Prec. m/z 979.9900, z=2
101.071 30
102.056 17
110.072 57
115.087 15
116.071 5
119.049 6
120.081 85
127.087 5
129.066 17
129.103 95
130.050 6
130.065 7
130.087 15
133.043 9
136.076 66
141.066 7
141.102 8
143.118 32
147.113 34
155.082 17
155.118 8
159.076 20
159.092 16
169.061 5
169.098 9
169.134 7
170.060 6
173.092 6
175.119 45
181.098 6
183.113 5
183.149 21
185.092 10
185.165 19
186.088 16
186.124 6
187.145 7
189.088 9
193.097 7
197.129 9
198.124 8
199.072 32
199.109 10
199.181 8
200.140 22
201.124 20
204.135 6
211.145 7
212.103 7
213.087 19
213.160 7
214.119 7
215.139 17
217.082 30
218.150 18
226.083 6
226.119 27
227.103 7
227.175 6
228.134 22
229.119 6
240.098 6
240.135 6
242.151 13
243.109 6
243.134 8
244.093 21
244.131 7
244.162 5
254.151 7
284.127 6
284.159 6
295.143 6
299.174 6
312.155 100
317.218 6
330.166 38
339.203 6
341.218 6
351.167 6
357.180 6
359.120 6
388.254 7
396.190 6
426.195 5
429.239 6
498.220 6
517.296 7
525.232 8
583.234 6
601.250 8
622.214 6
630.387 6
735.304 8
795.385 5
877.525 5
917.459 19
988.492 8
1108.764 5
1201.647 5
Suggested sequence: DTLVQGLNEAGDDLEAVAK selected as M+1 [very likely]
PTMs: none | Calculated mass: 1956.9640 Da | Matched intensity: 39% | Source protein: eIF5-mimic protein 1 (BZW2, Q9Y6E2) | Organism: Homo sapiens | Order not shown by the fragments: D1-T2, Q5-E9, G11-D13
Peak labels: y1 = 147.11, y2 = 218.15, y3 = 317.22, y4 = 388.25, y5 = 517.30, y6 = 630.39, y9 = 917.46, y10 = 988.49, b2 = 217.08, b3 = 330.17, b4 = 429.24, y1-H2O = 129.10, y1-NH3 = 130.09, y2-H2O = 200.14, y2-NH3 = 201.12, b2-H2O = 199.07, b3-H2O = 312.16, a2 = 189.09, AVA internal = 242.15, AGD internal = 244.09, QGL internal = 299.17, LVQ internal = 341.22, AGDD internal = 359.12, imm Q = 101.07, imm E = 102.06

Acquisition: Species: Homo sapiens. Sample conditions: strain: HUVEC (primary human umbilical vein endothelial cells); material: endothelial cells; extract: cytoplasmic protein fraction; treatment: untreated control; method: Q Exactive, data-dependent acquisition, label-free. Cleavage enzyme: trypsin. These are HCD spectra.